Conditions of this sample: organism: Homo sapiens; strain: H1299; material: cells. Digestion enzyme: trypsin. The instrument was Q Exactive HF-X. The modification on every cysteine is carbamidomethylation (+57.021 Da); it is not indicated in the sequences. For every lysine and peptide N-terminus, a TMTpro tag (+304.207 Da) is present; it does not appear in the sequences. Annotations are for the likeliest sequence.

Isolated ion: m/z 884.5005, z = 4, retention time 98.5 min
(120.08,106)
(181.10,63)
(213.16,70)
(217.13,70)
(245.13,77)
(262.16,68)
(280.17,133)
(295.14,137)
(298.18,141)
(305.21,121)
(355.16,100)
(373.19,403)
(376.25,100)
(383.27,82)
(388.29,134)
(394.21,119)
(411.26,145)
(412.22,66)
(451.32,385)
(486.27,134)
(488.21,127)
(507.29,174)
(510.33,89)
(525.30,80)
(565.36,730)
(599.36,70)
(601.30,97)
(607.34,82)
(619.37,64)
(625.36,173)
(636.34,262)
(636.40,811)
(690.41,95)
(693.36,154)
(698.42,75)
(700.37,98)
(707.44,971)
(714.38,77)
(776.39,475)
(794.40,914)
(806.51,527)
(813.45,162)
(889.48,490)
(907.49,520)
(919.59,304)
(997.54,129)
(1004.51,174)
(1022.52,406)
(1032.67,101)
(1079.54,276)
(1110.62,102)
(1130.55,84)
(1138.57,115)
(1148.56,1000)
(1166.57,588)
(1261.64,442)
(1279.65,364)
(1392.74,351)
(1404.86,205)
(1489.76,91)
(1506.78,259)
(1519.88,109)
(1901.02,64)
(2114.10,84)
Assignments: 451.32 [y(1)] | 565.36 [y(2)] | 636.40 [y(3)] | 707.44 [y(4)] | 806.51 [y(5)] | 919.59 [y(6)] | 1032.67 [y(7)] | 1404.86 [y(10)] | 1519.88 [y(11)] | 376.25 [b(1)] | 507.29 [b(2)] | 636.34 [b(3)] | 693.36 [b(4)] | 794.40 [b(5)] | 907.49 [b(6)] | 1022.52 [b(7)] | 1079.54 [b(8)] | 1166.57 [b(9)] | 1279.65 [b(10)] | 1392.74 [b(11)] | 1506.78 [b(12)] | 619.37 [y(3)-NH3] | 690.41 [y(4)-NH3] | 776.39 [b(5)-H2O] | 889.48 [b(6)-H2O] | 1004.51 [b(7)-H2O] | 1148.56 [b(9)-H2O] | 1261.64 [b(10)-H2O] | 1489.76 [b(12)-NH3] | 2114.10 [b(18)-NH3] | 1138.57 [a(9)] | 213.16 [internal VI] | 217.13 [internal PF-CO] | 245.13 [internal PF] | 280.17 [internal PTV-H2O] | 298.18 [internal PTV] | 373.19 [internal PFQ] | 411.26 [internal PTVI] | 412.22 [internal NPTV] | 486.27 [internal PFQI] | 488.21 [internal DPFQ] | 510.33 [internal PTVIV] | 599.36 [internal PFQIL] | 625.36 [internal PTVIVD] | 698.42 [internal PFQILV] | 120.08 [immonium F] | 305.21 [intact tag]
Plausible peptides: {"AMEGTIDGSLINPTVIVDPFQILVAANK": "almost certain"}
Modified residues: only the fixed ones
Formula: C147[13C]14H266N34[15N]4O47S
Calculated monoisotopic mass: 3533.9664 Da
Bonds covered: 21 of 27
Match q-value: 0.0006
Neutral mass: 3533.973 Da